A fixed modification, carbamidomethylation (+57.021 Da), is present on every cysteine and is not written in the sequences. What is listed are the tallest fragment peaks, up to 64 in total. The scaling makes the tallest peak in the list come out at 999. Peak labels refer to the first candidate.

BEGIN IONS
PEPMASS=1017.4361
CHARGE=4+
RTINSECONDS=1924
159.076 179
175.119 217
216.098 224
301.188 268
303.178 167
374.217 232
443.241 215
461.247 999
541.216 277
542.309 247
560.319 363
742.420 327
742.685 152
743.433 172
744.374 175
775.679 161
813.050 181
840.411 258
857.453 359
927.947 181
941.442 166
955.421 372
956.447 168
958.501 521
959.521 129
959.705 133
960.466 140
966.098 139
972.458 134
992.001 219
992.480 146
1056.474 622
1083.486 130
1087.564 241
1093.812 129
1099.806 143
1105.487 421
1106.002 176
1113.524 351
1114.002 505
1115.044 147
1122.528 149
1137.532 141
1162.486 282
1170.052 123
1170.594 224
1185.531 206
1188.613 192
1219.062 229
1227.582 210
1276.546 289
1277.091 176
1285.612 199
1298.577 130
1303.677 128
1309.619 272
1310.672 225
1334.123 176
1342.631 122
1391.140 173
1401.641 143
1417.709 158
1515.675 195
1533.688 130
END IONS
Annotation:
175.119 → y1
303.178 → y2
374.217 → y3
461.247 → y4
560.319 → y5
840.411 → y7
955.421 → y8
1056.474 → y9
1185.531 → y10
159.076 → b2
216.098 → b3
744.374 → b8
1309.619 → b13
1105.487 → b22²⁺
1162.486 → b23²⁺
1219.062 → b24²⁺
1276.546 → b25²⁺
443.241 → y4-H2O
542.309 → y5-H2O
742.420 → y7-H3PO4
857.453 → y8-H3PO4
958.501 → y9-H3PO4
927.947 → b20-H3PO4²⁺
1113.524 → b23-H3PO4²⁺
1170.052 → b24-H3PO4²⁺
1227.582 → b25-H3PO4²⁺
Peptide: TGGIGDSRPPSFHPHAGGGS[+79.9663]QENLDNDTETDS[+79.9663]LVSAQR
Confidence in the match: 55%
Other possibilities: TGGIGDSRPPSFHPHAGGGS[+79.9663]QENLDNDTETDSLVS[+79.9663]AQR (prob. 15%); TGGIGDSRPPS[+79.9663]FHPHAGGGSQENLDNDTETDS[+79.9663]LVSAQR (prob. 10%); another sequence or form (prob. 20%)
Same sequence; the site is what is uncertain.
Measured neutral mass: 4065.715 Da

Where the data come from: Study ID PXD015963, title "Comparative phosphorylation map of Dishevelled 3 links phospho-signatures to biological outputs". Species: Homo sapiens. Sample details: strain: HEK293T; material: cells, anti-FLAG immunoprecipitate (DVL3 gel band); genotype: FLAG-DVL3 overexpression; treatment: Aurora A co-expression; extract: TiO2 phosphopeptide enrichment. Digestion protease: trypsin. Spectra were recorded on LTQ Orbitrap Elite using HCD fragmentation.